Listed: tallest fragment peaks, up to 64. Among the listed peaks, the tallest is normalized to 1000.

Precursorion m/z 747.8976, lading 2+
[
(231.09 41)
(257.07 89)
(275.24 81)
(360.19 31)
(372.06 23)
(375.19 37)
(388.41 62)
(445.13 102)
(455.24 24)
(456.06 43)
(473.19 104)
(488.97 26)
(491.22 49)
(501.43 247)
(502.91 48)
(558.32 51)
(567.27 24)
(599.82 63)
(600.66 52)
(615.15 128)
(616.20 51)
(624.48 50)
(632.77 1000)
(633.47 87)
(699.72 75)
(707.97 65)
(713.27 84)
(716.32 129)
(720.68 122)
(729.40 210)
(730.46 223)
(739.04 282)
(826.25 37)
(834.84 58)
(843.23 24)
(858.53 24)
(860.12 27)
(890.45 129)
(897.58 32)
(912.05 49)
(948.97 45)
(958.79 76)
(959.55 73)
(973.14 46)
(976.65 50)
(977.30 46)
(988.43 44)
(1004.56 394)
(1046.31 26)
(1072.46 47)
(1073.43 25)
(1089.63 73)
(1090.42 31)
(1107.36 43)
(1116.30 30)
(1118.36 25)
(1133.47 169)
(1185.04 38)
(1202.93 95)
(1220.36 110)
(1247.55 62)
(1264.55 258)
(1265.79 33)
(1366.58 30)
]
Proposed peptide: TEMENE[+14.0157]FVLIKK
Reliability: 85%
Modified residues: methylation on E6; Error: +0.5 ppm; Cleavages seen: 7 of 11; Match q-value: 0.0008; Protein match: Keratin, type II cytoskeletal 8 (KRT8, P05787); Measured neutral mass: 1493.781 Da; Order not shown by the fragments: T1-E2, E6-V8
Matched peaks: 231.09 = b2, 257.07 = y2-H2O, 275.24 = y2, 473.19 = b4-H2O, 491.22 = b4, 501.43 = y4, 502.91 = y8^2+, 567.27 = y9^2+, 632.77 = y10^2+, 729.40 = y6-H2O, 730.46 = y6-NH3, 739.04 = precursor-H2O^2+, 890.45 = y7, 977.30 = b8-NH3, 1004.56 = y8, 1107.36 = b9, 1133.47 = y9, 1220.36 = b10, 1247.55 = y10-NH3, 1264.55 = y10

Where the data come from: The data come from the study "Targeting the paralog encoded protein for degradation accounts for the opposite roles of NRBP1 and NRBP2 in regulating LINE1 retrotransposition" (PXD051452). The sample was sourced from Homo sapiens. Experimental condition: strain: MCF-7; material: cells; extract: immunoprecipitate, in-gel trypsin digest. Proteins were subjected to digestion with trypsin. Low-resolution MS/MS; allow 0.5 m/z on fragment masses.